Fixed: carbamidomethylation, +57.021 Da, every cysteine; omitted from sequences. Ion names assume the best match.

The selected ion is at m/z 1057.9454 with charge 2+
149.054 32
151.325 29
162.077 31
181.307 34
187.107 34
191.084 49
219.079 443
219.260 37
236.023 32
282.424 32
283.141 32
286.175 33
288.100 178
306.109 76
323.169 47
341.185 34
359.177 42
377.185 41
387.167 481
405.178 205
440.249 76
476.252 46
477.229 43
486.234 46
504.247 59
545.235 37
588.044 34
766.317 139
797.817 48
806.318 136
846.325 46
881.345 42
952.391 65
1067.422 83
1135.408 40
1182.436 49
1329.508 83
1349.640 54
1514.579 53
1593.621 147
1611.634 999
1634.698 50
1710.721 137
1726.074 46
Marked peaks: [(477.229, "y4"), (766.317, "y7 +SSD"), (881.345, "y8 +D"), (952.391, "y9 +A"), (1067.422, "y10 +D"), (1182.436, "y11 +D"), (1329.508, "y12 +F"), (1514.579, "y14 +GQ"), (1611.634, "y15 +P"), (806.318, "y15++"), (1710.721, "y16 +V"), (219.079, "b2 +M(+15.99)A"), (306.109, "b3 +S"), (405.178, "b4 +V"), (504.247, "b5 +V"), (1593.621, "y15-H2O"), (797.817, "y15-NH3++"), (288.100, "b3-H2O"), (387.167, "b4-H2O"), (440.249, "b5-CH4SO"), (486.234, "b5-H2O"), (191.084, "a2"), (377.185, "a4"), (476.252, "a5"), (187.107, "SV internal"), (283.141, "PGQ internal"), (286.175, "SVV internal"), (545.235, "PGQFD internal")]
Top candidate: M(+15.99)ASVVPGQFDDADSSDSENK (0.99)
Modifications: oxidation on M1 | Calculated monoisotopic mass: 2113.8746 Da | Mass error: +0.8 ppm | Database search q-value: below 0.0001 | Observed mass: 2113.876 Da

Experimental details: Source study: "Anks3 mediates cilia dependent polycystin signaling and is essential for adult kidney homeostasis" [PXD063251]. Species sampled: Mus musculus. The sample: strain: Pkd1 flox/flox; Pax8rtTA; TetOCre; material: primary kidney cell culture; extract: anti-Anks3 immunoprecipitate, 75 kDa gel band. Proteolysis: trypsin. Measured on Q Exactive Plus.